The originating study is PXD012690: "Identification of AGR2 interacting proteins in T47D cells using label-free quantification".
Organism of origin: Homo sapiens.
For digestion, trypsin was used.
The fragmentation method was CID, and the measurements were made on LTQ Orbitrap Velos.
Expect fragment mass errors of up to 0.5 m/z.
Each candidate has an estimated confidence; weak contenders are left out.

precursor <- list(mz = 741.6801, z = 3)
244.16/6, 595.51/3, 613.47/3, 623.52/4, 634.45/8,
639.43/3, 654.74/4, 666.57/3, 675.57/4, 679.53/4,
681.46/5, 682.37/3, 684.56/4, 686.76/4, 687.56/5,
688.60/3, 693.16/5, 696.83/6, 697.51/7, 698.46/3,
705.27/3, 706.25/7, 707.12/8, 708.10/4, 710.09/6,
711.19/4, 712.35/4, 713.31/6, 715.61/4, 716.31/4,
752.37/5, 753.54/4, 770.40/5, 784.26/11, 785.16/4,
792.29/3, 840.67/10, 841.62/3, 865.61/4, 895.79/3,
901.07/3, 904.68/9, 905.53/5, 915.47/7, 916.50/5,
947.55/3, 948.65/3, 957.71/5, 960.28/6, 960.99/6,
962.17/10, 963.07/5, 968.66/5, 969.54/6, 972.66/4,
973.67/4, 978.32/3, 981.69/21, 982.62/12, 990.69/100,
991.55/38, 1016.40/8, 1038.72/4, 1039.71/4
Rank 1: unknown
Observed mass: 2222.018 Da